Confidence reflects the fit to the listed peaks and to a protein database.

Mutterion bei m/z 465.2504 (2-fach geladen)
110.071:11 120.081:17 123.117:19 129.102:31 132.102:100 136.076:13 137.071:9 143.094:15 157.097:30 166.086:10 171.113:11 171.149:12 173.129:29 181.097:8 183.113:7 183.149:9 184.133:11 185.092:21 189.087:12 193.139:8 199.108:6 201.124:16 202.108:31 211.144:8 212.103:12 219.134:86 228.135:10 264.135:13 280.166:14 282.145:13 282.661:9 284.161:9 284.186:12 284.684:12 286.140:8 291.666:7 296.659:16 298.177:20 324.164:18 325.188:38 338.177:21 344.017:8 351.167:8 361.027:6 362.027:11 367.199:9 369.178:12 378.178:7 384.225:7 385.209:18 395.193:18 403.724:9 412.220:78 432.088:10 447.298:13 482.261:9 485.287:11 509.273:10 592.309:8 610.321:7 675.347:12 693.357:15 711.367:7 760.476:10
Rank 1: SPLNPTTSL (toss-up); or PNLPSTTSL (toss-up)
More than one peptide fits the precursor and some of the fragments.
Assignments for the leading candidate: 132.10 (y1) | 157.10 (a2) | 171.11 (int PT-CO) | 181.10 (int PT-H2O) | 183.15 (int PL-CO) | 185.09 (b2) | 189.09 (int TS) | 199.11 (int PT) | 201.12 (y2-H2O) | 211.14 (int PL) | 212.10 (int NP) | 219.13 (y2) | 228.14 (int LN) | 280.17 (b3-H2O) | 298.18 (b3) | 325.19 (int PLN) | 384.23 (a4) | 395.19 (b4-NH3) | 412.22 (b4) | 509.27 (b5) | 592.31 (b6-H2O) | 610.32 (b6) | 693.36 (b7-H2O) | 711.37 (b7)

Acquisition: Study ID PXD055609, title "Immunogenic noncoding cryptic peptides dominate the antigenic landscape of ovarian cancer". Organism of origin: Homo sapiens. Sample details: clinical group: metastatic ovarian cancer; extract: HLA class I immunopeptidome. Prep note: protease digestion skipped. Spectra were recorded on Orbitrap Eclipse using HCD fragmentation.